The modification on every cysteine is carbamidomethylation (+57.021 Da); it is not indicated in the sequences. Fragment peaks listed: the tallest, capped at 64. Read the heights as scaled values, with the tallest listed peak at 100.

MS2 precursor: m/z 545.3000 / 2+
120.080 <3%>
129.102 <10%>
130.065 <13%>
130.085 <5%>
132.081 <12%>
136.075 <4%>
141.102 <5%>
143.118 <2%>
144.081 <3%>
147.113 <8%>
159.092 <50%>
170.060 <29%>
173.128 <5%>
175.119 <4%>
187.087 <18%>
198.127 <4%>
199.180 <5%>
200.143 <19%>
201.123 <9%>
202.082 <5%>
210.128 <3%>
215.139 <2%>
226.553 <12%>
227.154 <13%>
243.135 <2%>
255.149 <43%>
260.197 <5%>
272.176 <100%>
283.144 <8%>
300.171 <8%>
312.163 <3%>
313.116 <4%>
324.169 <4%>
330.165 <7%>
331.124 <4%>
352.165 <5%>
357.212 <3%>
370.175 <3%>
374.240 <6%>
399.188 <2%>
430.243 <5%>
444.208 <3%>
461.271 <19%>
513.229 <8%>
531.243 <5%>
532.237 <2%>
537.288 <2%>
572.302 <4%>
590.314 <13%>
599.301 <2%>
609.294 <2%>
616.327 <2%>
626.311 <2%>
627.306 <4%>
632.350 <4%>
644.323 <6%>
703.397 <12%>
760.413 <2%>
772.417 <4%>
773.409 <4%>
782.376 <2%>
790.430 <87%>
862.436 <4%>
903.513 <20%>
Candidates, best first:
- WISLESNIK (0.99)
Chemical formula: C50H80N12O15 | Calculated monoisotopic mass: 1088.5866 Da | Error: -1.1 ppm | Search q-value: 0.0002 | Neutral mass: 1088.585 Da
Fragment matches:
272.18	a2
790.43	y7
159.09	imm. W
903.51	y8
461.27	y4
590.31	y5
703.40	y6
129.10	y1-18
201.12	internal IS
147.11	y1
300.17	b2
330.17	internal SLE
374.24	y3
173.13	internal IS-28
202.08	internal SN
260.20	y2
130.09	y1-17
331.12	internal ESN
772.42	y7-18
313.12	internal ESN-18
773.41	y7-17
572.30	y5-18
444.21	internal LESN
357.21	y3-17
215.14	internal LE-28
243.14	internal LE

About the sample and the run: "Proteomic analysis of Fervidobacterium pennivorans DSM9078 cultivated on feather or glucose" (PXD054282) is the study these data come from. The sample material stems from Fervidobacterium pennivorans DSM 9078. Sample conditions: strain: DSM 9078; genome: CP003260. Peptides were generated by digestion with trypsin. These spectra were measured on Orbitrap Exploris 480.